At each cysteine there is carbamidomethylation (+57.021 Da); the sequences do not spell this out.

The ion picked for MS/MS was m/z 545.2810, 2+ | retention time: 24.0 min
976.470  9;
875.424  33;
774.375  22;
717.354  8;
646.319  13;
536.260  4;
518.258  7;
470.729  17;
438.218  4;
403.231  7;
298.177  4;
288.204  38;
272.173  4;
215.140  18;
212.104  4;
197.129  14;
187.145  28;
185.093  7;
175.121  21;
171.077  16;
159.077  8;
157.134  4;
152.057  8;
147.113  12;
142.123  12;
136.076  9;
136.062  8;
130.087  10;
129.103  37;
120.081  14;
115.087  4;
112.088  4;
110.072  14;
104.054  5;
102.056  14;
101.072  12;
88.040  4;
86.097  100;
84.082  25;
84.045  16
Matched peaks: 86.097 = immonium L/I; 288.204 = y2; 875.424 = y8; 187.145 = a2; 774.375 = y7; 175.121 = y1; 215.140 = b2; 84.045 = immonium Q-NH3; 197.129 = b2-H2O; 646.319 = y5; 101.072 = immonium Q; 976.470 = y9; 159.077 = internal-TG; 717.354 = y6; 518.258 = y4; 403.231 = y3; 112.088 = immonium R-NH3; 298.177 = b3-H2O; 88.040 = immonium D; 438.218 = y8++
Ranked matches:
1) ITTGAQDDLR [0.99]
Modified residues: none
Calculated mass: 1088.5462 Da
Matched intensity: 62%
From protein: Mitochondrial inner membrane m-AAA protease component AFG3L2 (AFG3L2, Q9Y4W6)
Protein's organism: Homo sapiens
Precursor neutral mass: 1088.547 Da

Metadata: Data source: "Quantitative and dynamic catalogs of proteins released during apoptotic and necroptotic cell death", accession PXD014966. Species of origin: Homo sapiens. Protease for the digest: trypsin. The fragments were produced by HCD.